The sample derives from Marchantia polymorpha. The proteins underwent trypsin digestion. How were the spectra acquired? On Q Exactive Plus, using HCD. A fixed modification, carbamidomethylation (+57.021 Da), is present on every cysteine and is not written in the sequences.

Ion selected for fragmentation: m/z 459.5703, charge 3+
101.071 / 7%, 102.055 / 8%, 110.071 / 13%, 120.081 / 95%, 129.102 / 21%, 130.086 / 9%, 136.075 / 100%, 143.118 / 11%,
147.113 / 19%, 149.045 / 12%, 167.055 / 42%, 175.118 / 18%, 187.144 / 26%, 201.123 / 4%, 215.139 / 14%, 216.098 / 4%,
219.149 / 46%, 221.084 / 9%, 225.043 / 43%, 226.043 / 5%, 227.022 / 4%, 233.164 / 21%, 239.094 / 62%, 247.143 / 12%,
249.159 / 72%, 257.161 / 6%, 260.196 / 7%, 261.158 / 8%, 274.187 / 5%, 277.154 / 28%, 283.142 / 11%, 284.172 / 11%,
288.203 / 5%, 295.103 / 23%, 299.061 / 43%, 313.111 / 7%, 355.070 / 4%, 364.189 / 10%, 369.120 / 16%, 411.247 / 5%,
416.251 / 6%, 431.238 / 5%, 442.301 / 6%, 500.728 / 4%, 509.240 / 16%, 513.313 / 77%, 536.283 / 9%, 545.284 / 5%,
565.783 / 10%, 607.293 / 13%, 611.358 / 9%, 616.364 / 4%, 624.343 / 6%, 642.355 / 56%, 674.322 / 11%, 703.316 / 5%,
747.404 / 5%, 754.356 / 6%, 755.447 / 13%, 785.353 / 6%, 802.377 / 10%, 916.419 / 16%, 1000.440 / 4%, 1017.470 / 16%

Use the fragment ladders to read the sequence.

The neutral mass of the precursor (m/z 459.5703, 3+) is 1375.689 Da.

Beginning at water plus a proton (19.018), read the y ions from the C-terminus:
y1 147.113: +128.095 = K
y2 284.172: +137.059 = H
y3 431.238: +147.066 = F
y4 545.284: +114.046 = N
y5 674.322: +129.038 = E
y6 802.377: +128.055 = Q
y7 916.419: +114.042 = N
y8 1017.470: +101.051 = T
From the end of the y ladder to the whole peptide (MH+): 359.23 = a stretch of undetermined residues

That gives [359.23 Da]TNQENFHK; these steps do not settle the rest.

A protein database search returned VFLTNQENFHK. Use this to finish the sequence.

VFL weighs 359.221, for the gap of 359.23.
Total: 1375.688 Da calculated, 1375.689 Da from the precursor.

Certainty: 99%
Matched peaks: 120.081 -> imm F, 219.149 -> a2, 129.102 -> y1-H2O, 147.113 -> y1, 1017.470 -> y8, 509.240 -> y8²⁺, 916.419 -> y7, 607.293 -> b10-NH3²⁺, 110.071 -> imm H, 247.143 -> b2, 284.172 -> y2, 674.322 -> y5, 565.783 -> y9²⁺, 802.377 -> y6, 130.086 -> y1-NH3, 102.055 -> imm E, 101.071 -> imm Q, 785.353 -> y6-NH3, 545.284 -> y4, 431.238 -> y3, 500.728 -> y8-NH3²⁺, 1000.440 -> y8-NH3